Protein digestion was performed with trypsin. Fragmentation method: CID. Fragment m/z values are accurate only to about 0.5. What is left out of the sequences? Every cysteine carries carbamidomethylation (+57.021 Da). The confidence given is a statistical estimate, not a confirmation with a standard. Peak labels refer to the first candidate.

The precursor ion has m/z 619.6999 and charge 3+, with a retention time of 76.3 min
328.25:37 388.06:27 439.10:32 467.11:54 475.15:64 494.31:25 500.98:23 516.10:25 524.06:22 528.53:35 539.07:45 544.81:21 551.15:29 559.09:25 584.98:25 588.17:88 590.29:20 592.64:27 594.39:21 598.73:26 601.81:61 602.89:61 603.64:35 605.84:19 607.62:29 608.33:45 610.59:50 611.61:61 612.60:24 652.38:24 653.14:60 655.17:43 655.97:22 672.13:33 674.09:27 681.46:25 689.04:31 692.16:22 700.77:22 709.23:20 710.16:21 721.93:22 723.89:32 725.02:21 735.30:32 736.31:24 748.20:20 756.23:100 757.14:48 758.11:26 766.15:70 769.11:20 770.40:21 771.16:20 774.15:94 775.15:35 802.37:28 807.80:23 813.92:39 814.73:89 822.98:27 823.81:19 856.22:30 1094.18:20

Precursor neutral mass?
Result 1856.078 Da; calc: (m/z − 1.00728) × 3.

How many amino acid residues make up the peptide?
Residue count: 18.

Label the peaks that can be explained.
b12^2 601.81
y6 655.17
y11^2 528.53
b15^2 735.30
b17^2 856.22
b7 802.37
y16^2 822.98
y3 388.06
y12^2 584.98
b10^2 494.31
b11^2 544.81
y14^2 710.16

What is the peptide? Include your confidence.
VLLLSYIGGATNPGILQK
Certainty: 0.99

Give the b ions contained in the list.
b7, b10, b11, b12, b15 and b17.

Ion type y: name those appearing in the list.
y3, y6, y11, y12, y14 and y16.

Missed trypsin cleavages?
Count: 0.

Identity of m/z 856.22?
The ion observed at m/z 856.22 is b17^2. It represents the first 17 residues (VLLLSYIGGATNPGILQ), charge 2+.